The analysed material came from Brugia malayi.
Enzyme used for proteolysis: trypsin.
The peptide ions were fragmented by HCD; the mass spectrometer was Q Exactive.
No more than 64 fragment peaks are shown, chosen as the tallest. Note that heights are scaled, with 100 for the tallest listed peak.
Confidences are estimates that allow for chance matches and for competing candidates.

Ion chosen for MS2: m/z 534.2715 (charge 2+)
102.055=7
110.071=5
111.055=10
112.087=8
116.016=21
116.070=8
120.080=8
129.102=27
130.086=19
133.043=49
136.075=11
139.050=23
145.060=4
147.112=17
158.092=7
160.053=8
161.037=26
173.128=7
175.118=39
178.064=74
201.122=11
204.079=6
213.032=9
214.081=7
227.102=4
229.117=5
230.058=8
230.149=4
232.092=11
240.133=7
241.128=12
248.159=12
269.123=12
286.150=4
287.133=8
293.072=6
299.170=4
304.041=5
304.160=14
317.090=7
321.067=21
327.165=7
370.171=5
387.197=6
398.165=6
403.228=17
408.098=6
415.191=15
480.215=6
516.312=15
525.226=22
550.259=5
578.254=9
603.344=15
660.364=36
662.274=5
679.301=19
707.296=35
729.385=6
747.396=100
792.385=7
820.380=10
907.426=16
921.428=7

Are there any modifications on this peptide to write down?
No, none.

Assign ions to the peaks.
147.112 → y1
248.159 → y2
286.150 → b2
415.191 → b3
578.254 → b4
707.296 → b5
820.380 → b6
921.428 → b7
129.102 → y1-H2O
130.086 → y1-NH3
230.149 → y2-H2O
269.123 → b2-NH3
398.165 → b3-NH3
387.197 → a3
550.259 → a4
679.301 → a5
792.385 → a6
102.055 → imm(E)
112.087 → imm(R-NH3)
136.075 → imm(Y)

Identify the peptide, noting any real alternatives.
1) REEYEITK | 99%

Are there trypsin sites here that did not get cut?
Number missed: 1, directly after R1.